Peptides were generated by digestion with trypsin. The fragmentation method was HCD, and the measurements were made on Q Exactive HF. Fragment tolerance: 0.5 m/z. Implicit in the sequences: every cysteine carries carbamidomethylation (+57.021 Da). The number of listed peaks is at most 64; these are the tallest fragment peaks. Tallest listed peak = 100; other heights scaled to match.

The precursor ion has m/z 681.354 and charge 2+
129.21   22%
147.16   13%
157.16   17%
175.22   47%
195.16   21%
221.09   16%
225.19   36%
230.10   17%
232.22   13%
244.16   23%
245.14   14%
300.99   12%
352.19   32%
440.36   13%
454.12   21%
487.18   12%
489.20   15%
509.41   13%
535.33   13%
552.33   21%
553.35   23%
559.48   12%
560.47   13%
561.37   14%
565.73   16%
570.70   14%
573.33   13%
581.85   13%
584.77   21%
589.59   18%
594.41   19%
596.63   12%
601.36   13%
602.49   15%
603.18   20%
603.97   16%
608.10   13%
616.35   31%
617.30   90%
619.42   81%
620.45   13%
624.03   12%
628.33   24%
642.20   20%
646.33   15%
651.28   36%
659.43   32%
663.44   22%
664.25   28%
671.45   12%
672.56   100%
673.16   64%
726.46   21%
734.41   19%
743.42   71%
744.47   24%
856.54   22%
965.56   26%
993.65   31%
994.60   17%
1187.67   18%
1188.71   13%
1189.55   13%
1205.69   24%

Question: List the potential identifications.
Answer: RLTQEDLHHGR [confident, 99%]

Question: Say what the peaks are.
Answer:
- 129.21: a1
- 157.16: y1-H2O
- 175.22: y1
- 232.22: y2
- 594.41: b10^2 or y10-H2O^2
- 619.42: y5
- 620.45: y5 M+1
- 628.33: b5
- 672.56: precursor-H2O^2
- 726.46: b6-NH3
- 734.41: y6
- 743.42: b6
- 744.47: b6 M+1
- 856.54: b7
- 965.56: a8
- 993.65: b8
- 994.60: b8 M+1
- 1187.67: b10
- 1188.71: b10 M+1
- 1205.69: y10

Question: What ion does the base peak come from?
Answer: It is precursor-H2O^2 at m/z 672.56: the whole peptide after loss of water.

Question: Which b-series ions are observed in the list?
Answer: b5, b6, b7, b8 and b10.

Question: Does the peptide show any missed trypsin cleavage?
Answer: Total missed: 1 (after R1).